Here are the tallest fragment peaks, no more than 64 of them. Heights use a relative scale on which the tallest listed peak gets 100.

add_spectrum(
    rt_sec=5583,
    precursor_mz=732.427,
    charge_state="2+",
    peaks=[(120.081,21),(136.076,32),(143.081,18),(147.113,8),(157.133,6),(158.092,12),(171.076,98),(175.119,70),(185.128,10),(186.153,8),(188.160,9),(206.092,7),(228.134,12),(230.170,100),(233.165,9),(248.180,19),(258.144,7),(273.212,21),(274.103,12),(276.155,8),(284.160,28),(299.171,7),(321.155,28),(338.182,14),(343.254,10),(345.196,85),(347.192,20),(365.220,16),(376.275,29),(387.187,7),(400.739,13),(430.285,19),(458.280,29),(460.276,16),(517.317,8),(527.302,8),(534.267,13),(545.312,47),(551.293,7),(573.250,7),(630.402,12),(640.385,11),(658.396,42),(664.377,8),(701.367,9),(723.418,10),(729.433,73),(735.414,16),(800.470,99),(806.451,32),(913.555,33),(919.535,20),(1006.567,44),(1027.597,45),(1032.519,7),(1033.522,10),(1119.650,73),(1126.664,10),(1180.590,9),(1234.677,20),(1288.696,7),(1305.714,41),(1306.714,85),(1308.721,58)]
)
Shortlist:
#1 (+229.16)-DLSIAALNVYR (firm)
Mods: a TMT 6/10/11-plex tag on the N-terminus
Elemental formula: C63[13C]4H111N16[15N]O19
Monoisotopic mass: 1462.8347 Da
Intensity explained: 64%
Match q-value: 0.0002
Protein match: tRNA (guanine(26)-N(2))-dimethyltransferase (Trm1, Q9VK89)
Location: 44-54
Species: Drosophila melanogaster
Order taken from the database: none
Assignments: imm. Y (136.076) | int(AA) (143.081) | int(IA-CO) (157.133) | y1-NH3+ (158.092) | y1+ (175.119) | int(IA) (185.128) | int(LN) (228.134) | intact tag (230.170) | int(ALN) (299.171) | y2-NH3+ (321.155) | y2+ (338.182) | b1+ (345.196) | a2+ (430.285) | b2+ (458.280) | y8++ (460.276) | a3+ (517.317) | b3-H2O+ (527.302) | y4-NH3+ (534.267) | b3+ (545.312) | y4+ (551.293) | a4+ (630.402) | b4-H2O+ (640.385) | b4+ (658.396) | y5+ (664.377) | prec-H2O++ (723.418) | b5+ (729.433) | y6+ (735.414) | b6+ (800.470) | y7+ (806.451) | b7+ (913.555) | y8+ (919.535) | y9+ (1006.567) | b8+ (1027.597) | y10+ (1119.650) | b9+ (1126.664)

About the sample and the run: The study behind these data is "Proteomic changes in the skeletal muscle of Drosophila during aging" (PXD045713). The sample under study is from Drosophila melanogaster. Recorded for this sample: run type: fraction series; strain: w1118; material: thorax (skeletal muscle), male; mixed conditions: age 1 week and 8 weeks; fraction: 1. Digestion protease: trypsin. Fragmentation was carried out by HCD, with Orbitrap Fusion as the instrument.